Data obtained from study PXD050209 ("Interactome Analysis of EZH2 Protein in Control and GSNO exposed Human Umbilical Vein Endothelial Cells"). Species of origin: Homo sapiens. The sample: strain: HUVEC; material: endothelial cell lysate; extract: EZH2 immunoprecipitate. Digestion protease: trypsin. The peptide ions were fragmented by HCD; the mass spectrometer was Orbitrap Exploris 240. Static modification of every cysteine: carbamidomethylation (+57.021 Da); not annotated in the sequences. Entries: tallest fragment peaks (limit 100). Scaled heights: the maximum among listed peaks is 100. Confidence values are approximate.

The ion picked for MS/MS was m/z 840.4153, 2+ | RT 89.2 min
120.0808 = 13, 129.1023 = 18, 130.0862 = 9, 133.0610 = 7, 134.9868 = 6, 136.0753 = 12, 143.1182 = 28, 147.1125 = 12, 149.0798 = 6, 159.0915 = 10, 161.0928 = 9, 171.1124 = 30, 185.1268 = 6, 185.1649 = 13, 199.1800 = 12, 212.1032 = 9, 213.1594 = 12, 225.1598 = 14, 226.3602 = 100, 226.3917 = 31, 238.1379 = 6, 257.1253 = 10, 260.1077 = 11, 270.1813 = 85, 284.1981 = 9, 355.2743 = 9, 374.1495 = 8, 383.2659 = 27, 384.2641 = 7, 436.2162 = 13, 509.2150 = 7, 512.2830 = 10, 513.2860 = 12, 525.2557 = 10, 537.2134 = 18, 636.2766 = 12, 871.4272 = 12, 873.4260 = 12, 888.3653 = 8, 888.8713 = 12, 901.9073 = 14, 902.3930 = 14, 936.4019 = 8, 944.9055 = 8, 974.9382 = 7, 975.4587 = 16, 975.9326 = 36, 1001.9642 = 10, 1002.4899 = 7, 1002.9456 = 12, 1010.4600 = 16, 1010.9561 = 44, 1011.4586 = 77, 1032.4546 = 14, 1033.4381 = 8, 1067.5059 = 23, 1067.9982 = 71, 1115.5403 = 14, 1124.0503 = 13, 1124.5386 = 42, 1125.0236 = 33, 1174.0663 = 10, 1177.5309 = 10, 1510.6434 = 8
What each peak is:
mz,ion
161.0928,y2 +AA
260.1077,b2 +VC
374.1495,b3 +N
537.2134,b4 +Y
636.2766,b5 +V
936.4019,b7 +NW
1177.5309,b9 +IQ
1032.4546,b8-NH3
509.2150,a4
136.0753,imm(Y)
159.0915,imm(W)
Peptide: VCNYVNWIQQTIAA (highly likely)
PTMs: only the fixed ones
Chemical formula: C75H114N20O22S
Error: +1.4 ppm
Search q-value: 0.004
Protein: Trypsin (P00761)
Protein positions: 217-230
Precursor neutral mass: 1678.816 Da
Specificity: one end was not made by the enzyme
Order not shown by the fragments: V1-C2, N6-W7, I8-Q9, Q10-I12